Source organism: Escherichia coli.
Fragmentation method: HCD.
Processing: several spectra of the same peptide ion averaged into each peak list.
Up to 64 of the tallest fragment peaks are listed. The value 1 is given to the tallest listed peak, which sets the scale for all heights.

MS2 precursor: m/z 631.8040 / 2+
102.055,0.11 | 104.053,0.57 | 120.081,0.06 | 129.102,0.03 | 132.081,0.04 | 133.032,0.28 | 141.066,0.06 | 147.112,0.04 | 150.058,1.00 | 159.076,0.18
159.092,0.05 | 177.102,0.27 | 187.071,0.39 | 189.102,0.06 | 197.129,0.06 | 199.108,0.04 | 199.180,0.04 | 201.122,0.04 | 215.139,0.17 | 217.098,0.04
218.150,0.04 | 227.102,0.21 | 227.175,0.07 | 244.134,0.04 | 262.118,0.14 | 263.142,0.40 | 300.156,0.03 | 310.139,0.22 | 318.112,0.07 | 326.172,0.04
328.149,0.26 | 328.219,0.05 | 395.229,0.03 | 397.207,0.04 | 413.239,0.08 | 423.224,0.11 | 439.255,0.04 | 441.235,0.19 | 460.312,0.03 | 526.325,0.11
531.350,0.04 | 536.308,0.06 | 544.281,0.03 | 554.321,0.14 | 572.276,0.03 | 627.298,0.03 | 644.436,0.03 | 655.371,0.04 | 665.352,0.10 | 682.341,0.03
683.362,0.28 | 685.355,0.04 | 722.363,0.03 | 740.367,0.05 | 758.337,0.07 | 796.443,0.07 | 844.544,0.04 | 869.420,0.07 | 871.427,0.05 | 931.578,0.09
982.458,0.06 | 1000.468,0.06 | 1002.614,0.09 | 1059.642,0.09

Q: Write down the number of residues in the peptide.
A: Residue count: 11.

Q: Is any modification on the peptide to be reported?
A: None.

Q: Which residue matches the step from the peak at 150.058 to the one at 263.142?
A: The difference is 113.084, which corresponds to leucine or isoleucine (L/I), residue mass 113.084.

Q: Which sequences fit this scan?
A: GEMPETLLEIM
How sure: 99%
Not ruled out: none

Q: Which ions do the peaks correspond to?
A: y1 (150.06) | M immonium (104.05) | y2 (263.14) | b2 (187.07) | internal-PETLLE (683.36) | internal-PET (328.15) | internal-PET-H2O (310.14) | internal-PETL (441.24) | a2 (159.08) | internal-PETLL (554.32) | E immonium (102.06) | b3 (318.11) | b7 (758.34) | b9 (1000.47) | b9-H2O (982.46) | b8 (871.43) | internal-TLL (328.22)